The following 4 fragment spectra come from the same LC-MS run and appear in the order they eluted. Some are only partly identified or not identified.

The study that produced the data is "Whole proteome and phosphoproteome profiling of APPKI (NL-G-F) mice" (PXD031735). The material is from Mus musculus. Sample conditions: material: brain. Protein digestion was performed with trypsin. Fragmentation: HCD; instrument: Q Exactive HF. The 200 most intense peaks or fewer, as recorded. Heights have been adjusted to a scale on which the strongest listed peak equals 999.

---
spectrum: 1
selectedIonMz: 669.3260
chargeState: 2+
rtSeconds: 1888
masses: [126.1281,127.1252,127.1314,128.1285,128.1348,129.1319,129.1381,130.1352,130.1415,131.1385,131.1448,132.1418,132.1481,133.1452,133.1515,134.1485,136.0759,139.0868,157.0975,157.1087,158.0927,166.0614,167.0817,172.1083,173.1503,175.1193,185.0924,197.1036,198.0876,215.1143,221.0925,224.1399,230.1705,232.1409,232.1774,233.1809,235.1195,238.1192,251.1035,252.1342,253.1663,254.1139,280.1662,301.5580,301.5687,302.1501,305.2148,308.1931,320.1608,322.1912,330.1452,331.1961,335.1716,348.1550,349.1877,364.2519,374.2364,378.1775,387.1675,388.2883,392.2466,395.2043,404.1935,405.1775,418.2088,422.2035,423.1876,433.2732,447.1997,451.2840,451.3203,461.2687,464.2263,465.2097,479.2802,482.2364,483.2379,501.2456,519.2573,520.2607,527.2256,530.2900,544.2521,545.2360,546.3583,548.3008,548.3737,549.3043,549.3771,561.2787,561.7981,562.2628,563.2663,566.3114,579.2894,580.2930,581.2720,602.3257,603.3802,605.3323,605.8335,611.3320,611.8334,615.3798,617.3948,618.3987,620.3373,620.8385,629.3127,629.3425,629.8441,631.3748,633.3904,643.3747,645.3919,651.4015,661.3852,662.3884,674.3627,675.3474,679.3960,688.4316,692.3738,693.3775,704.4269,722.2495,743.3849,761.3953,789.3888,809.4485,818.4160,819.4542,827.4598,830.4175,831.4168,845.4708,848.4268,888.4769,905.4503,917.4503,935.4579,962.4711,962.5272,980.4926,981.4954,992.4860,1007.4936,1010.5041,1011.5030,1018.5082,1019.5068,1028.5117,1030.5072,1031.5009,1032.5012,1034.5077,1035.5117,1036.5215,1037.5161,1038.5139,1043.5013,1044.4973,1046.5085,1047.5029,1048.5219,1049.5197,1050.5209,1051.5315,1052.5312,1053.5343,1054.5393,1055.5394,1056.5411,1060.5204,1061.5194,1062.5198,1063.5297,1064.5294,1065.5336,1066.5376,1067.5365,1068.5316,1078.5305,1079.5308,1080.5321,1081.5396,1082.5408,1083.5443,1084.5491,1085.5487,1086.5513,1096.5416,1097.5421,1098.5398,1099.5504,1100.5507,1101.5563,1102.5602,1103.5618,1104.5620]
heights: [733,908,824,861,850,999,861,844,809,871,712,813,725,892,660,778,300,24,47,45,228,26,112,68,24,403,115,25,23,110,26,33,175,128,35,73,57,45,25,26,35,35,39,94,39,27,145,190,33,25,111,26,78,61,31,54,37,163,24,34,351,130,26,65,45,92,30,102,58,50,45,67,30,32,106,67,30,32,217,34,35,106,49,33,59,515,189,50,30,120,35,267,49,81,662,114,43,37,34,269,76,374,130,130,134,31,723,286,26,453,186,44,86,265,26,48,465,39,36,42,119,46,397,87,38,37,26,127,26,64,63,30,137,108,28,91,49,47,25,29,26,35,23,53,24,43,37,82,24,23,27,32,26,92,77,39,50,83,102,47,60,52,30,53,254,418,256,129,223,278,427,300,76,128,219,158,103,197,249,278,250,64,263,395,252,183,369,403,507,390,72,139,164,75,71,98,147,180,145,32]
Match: [+304.2071]-SSS[+79.9663]LPSYGR
Probability correct: 95%
Lower-ranked matches: none in contention
Share of listed intensity explained: 57%
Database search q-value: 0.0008
Fragment matches: reporter at 126.13 | reporter at 127.13 | reporter at 127.13 | reporter at 128.13 | reporter at 128.13 | reporter at 129.13 | reporter at 129.14 | reporter at 130.14 | reporter at 130.14 | reporter at 131.14 | reporter at 131.14 | reporter at 132.14 | reporter at 132.15 | reporter at 133.15 | reporter at 133.15 | reporter at 134.15 | imm Y at 136.08 | y1-H2O at 157.11 | y1-NH3 at 158.09 | y1 at 175.12 | y2-NH3 at 215.11 | y2 at 232.14 | intact tag at 305.21 | PSY-H2O internal at 330.15 | PSY internal at 348.16 | a1 at 364.25 | y3-NH3 at 378.18 | b1 at 392.25 | y3 at 395.20 | PSYG internal at 405.18 | a2 at 451.28 | b2-H2O at 461.27 | y4-H2O at 464.23 | y4-NH3 at 465.21 | b2 at 479.28 | y4 at 482.24 | y4+i at 483.24 | b3-H3PO4 at 548.30 | b3-H3PO4+i at 549.30 | y5-H2O at 561.28 | y5-NH3 at 562.26 | y5-NH3+i at 563.27 | y5 at 579.29 | y5+i at 580.29 | precursor-H3PO4(2+) at 620.34 | precursor-H3PO4(2+)+i at 620.84 | b4-H3PO4 at 661.39 | b4-H3PO4+i at 662.39 | y6-H2O at 674.36 | y6-NH3 at 675.35 | y6 at 692.37 | y6+i at 693.38 | y7-H3PO4 at 761.40 | b6-H3PO4 at 845.47 | y8-H3PO4 at 848.43

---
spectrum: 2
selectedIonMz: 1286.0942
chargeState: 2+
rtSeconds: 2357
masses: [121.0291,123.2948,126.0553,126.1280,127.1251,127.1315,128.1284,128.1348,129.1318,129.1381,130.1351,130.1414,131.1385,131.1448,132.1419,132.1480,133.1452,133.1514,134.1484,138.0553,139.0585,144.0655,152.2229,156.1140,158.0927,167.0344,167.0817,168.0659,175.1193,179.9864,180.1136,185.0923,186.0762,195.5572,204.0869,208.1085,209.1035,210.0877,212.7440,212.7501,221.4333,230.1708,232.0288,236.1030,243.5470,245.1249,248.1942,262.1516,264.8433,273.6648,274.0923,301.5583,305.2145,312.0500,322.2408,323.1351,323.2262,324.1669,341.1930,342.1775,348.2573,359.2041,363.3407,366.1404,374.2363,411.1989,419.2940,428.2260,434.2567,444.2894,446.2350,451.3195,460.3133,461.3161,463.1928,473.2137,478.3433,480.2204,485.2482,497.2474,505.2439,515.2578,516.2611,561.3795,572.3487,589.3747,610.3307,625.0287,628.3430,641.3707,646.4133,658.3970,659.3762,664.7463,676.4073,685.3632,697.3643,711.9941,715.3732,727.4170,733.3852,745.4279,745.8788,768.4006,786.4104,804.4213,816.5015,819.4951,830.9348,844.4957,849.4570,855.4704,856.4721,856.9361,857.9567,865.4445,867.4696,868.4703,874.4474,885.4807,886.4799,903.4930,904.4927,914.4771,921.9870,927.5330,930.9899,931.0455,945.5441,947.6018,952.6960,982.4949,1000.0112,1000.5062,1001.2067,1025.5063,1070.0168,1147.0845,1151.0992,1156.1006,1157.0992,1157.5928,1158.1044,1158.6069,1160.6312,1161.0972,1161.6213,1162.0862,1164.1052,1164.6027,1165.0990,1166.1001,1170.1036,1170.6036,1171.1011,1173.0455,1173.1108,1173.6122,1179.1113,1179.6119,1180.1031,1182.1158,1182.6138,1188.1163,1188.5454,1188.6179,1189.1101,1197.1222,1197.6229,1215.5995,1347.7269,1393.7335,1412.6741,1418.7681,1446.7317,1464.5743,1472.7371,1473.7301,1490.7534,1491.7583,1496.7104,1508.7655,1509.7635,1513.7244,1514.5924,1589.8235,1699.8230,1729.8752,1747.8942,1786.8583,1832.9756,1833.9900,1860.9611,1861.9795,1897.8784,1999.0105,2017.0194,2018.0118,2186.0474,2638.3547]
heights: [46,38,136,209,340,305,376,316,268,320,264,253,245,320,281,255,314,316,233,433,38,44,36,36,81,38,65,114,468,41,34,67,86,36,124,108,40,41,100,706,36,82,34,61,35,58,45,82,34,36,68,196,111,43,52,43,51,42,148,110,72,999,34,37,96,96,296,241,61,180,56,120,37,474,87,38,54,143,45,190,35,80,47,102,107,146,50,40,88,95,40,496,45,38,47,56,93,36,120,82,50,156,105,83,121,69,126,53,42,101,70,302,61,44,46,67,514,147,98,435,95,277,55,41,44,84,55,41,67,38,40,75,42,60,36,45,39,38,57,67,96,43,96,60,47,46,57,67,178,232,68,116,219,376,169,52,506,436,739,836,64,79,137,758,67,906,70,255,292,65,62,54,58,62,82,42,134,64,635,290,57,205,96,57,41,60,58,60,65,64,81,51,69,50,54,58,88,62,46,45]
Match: [+304.2071]-RQS[+79.9663]SVTSQSQDVASLSS[+79.9663]PSR
Probability correct: 35%
Lower-ranked matches: [+304.2071]-RQSS[+79.9663]VTSQSQDVASLSS[+79.9663]PSR, probability 30%; [+304.2071]-RQSSVT[+79.9663]SQSQDVASLSS[+79.9663]PSR, probability 10%; [+304.2071]-RQSSVTS[+79.9663]QSQDVASLSS[+79.9663]PSR, probability 5%
Fragment matches, taking the likeliest candidate: reporter at 126.13 | reporter at 127.13 | reporter at 127.13 | reporter at 128.13 | reporter at 128.13 | reporter at 129.13 | reporter at 129.14 | reporter at 130.14 | reporter at 130.14 | reporter at 131.14 | reporter at 131.14 | reporter at 132.14 | reporter at 132.15 | reporter at 133.15 | reporter at 133.15 | reporter at 134.15 | y1-NH3 at 158.09 | y1 at 175.12 | y2-NH3 at 245.12 | y2 at 262.15 | intact tag at 305.21 | y3-H2O at 341.19 | y3-NH3 at 342.18 | y3 at 359.20 | y4-H3PO4 at 428.23 | b1 at 461.32 | y5-H3PO4 at 515.26 | y5-H3PO4+i at 516.26 | a2 at 561.38 | b2-NH3 at 572.35 | b2 at 589.37 | y6-H3PO4 at 628.34 | b3-H3PO4 at 658.40 | y7-H3PO4 at 715.37 | b4-H3PO4 at 745.43 | b11-H3PO4(2+) at 745.88 | y8-H3PO4 at 786.41 | b13-H3PO4(2+) at 830.93 | b5-H3PO4 at 844.50 | b14-H3PO4(2+) at 874.45 | y9-H3PO4 at 885.48 | y9-H3PO4+i at 886.48 | b15-H3PO4(2+) at 930.99 | b6-H3PO4 at 945.54 | y10-H3PO4 at 1000.51 | b6-H2O at 1025.51 | b8-H3PO4 at 1160.63 | y12-H3PO4 at 1215.60 | b11-H3PO4 at 1490.75 | b11-H3PO4+i at 1491.76 | b12-H3PO4 at 1589.82 | b14-H3PO4 at 1747.89 | b15-H3PO4 at 1860.96 | b15-H3PO4+i at 1861.98

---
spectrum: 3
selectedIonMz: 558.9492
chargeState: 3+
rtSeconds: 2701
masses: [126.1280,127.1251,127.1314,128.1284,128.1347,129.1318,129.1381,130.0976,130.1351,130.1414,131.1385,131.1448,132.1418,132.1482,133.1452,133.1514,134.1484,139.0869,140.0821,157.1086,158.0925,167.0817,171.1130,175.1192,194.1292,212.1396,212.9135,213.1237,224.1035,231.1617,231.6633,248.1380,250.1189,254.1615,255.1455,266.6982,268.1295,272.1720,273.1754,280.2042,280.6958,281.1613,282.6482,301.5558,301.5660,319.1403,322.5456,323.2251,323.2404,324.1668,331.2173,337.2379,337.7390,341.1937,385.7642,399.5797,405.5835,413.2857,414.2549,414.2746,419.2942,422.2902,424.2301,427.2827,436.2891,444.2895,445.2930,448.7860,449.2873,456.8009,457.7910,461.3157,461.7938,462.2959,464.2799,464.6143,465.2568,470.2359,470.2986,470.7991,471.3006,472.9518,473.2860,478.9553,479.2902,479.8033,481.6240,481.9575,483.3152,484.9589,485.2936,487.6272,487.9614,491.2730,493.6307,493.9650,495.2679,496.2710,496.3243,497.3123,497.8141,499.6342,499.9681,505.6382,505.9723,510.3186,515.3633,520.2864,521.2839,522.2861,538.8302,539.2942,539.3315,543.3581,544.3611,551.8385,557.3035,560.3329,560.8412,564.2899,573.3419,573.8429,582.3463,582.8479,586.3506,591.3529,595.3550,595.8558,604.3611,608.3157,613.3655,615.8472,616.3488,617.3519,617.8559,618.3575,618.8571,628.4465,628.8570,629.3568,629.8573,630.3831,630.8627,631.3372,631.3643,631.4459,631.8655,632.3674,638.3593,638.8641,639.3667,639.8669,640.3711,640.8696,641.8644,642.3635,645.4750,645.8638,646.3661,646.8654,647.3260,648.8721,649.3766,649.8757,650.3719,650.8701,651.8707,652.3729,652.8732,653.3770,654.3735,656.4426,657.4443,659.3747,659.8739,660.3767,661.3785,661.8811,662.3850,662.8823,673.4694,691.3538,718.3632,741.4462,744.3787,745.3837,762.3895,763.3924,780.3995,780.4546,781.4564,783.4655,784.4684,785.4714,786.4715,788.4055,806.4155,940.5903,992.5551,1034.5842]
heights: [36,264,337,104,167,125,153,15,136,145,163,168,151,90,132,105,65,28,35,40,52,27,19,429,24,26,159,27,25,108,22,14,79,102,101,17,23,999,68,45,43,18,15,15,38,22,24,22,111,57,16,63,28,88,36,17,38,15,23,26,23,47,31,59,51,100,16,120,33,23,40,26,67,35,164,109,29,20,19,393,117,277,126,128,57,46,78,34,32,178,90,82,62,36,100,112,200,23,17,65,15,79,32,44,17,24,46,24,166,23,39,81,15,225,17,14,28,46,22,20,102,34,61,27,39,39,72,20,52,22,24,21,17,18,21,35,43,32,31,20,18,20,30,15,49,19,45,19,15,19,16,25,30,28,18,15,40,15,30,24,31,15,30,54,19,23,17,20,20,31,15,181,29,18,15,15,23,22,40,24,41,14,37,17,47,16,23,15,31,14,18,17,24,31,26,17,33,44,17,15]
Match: [+304.2071]-RVLPTS[+79.9663]PTS[+79.9663]PR
Probability correct: 80%
Lower-ranked matches: [+304.2071]-RVLPT[+79.9663]SPTS[+79.9663]PR, probability 15%
Fragment matches, taking the likeliest candidate: reporter at 126.13 | reporter at 127.13 | reporter at 127.13 | reporter at 128.13 | reporter at 128.13 | reporter at 129.13 | reporter at 129.14 | reporter at 130.14 | reporter at 130.14 | reporter at 131.14 | reporter at 131.14 | reporter at 132.14 | reporter at 132.15 | reporter at 133.15 | reporter at 133.15 | reporter at 134.15 | y1-H2O at 157.11 | y1-NH3 at 158.09 | y1 at 175.12 | b1(2+) at 231.16 | b1(2+)+i at 231.66 | y2-H2O at 254.16 | y2-NH3 at 255.15 | y2 at 272.17 | y2+i at 273.18 | b2(2+) at 280.70 | y5(2+) at 319.14 | b3(2+) at 337.24 | b3(2+)+i at 337.74 | y3-H3PO4 at 341.19 | b4(2+) at 385.76 | b5-H2O(2+) at 427.28 | b5(2+) at 436.29 | b1 at 461.32 | b6-H3PO4(2+) at 470.80 | b6-H3PO4(2+)+i at 471.30 | y5-H3PO4 at 539.29 | b2-NH3 at 543.36 | b2-NH3+i at 544.36 | a3 at 645.48 | b3-NH3 at 656.44 | b3-NH3+i at 657.44 | b3 at 673.47 | b6-H3PO4 at 940.59

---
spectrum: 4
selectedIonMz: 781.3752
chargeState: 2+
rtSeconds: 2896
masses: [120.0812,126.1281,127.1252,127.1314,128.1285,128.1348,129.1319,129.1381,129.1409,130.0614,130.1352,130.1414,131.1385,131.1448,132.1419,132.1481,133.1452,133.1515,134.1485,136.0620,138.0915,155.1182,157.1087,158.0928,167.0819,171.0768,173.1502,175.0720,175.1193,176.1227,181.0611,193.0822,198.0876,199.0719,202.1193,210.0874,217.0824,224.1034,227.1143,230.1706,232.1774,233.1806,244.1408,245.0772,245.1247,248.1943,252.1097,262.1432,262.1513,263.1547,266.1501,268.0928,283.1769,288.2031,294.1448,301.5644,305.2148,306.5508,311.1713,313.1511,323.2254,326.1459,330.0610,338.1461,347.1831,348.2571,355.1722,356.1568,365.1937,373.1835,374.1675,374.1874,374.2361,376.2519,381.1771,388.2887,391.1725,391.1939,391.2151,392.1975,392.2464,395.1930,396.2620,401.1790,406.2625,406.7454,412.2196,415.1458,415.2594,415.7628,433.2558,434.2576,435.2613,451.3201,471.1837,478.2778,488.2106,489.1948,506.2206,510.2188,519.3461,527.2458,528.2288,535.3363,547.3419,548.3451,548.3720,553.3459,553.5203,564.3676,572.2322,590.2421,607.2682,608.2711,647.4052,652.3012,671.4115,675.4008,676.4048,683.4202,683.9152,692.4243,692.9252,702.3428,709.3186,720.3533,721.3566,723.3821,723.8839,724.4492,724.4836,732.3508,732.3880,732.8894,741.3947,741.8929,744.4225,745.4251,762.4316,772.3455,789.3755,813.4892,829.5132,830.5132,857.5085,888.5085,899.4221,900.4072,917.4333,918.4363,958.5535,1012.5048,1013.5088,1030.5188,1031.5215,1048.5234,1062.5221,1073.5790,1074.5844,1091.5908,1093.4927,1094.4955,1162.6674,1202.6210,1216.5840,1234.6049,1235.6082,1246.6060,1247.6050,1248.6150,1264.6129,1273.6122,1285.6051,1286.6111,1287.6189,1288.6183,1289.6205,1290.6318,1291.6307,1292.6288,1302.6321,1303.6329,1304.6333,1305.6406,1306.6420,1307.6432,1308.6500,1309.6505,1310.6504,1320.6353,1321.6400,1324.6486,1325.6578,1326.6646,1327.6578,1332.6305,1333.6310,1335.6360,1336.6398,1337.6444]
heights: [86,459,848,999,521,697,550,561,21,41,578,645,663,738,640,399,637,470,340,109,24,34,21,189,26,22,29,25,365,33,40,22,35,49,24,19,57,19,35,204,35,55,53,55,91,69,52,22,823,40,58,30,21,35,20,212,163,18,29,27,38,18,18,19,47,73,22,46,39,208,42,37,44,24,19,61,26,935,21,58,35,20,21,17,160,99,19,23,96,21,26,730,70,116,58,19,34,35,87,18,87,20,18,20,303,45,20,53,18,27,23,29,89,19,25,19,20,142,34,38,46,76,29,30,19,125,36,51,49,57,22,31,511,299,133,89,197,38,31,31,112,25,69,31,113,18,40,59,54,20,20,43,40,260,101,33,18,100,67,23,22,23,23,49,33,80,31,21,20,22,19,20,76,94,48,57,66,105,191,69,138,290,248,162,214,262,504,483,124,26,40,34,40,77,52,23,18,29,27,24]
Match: [+304.2071]-EIQS[+79.9663]ITDESR
Probability correct: 99%
Lower-ranked matches: none in contention
Share of listed intensity explained: 69%
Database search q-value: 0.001
Fragment matches: reporter at 126.13 | reporter at 127.13 | reporter at 127.13 | reporter at 128.13 | reporter at 128.13 | reporter at 129.13 | reporter at 129.14 | reporter at 129.14 | reporter at 130.14 | reporter at 130.14 | reporter at 131.14 | reporter at 131.14 | reporter at 132.14 | reporter at 132.15 | reporter at 133.15 | reporter at 133.15 | reporter at 134.15 | y1-H2O at 157.11 | y1-NH3 at 158.09 | y1 at 175.12 | y1+i at 176.12 | TD-H2O internal at 199.07 | TD internal at 217.08 | y2-H2O at 244.14 | DE internal at 245.08 | y2-NH3 at 245.12 | y2 at 262.15 | y2+i at 263.15 | intact tag at 305.21 | y3-H2O at 373.18 | y3-NH3 at 374.17 | y3-H2O+i at 374.19 | y3 at 391.19 | y3+i at 392.20 | y7-H3PO4(2+) at 395.19 | a1 at 406.26 | b1 at 434.26 | b1+i at 435.26 | y4-H2O at 488.21 | y4-NH3 at 489.19 | y4 at 506.22 | a2 at 519.35 | b2 at 547.34 | b2+i at 548.35 | y5-NH3 at 590.24 | y5 at 607.27 | y5+i at 608.27 | a3 at 647.41 | b3 at 675.40 | b3+i at 676.40 | y6-H2O at 702.34 | y6 at 720.35 | y6+i at 721.36 | precursor-H3PO4(2+) at 732.39 | precursor-H3PO4(2+)+i at 732.89 | b4-H3PO4 at 744.42 | b4-H3PO4+i at 745.43 | y7-H3PO4 at 789.38 | b5-H3PO4 at 857.51 | y8-H3PO4 at 917.43 | y8-H3PO4+i at 918.44 | b6-H3PO4 at 958.55 | y9-H3PO4 at 1030.52 | y9-H3PO4+i at 1031.52 | b7-H3PO4 at 1073.58 | b7-H3PO4+i at 1074.58 | b8-H3PO4 at 1202.62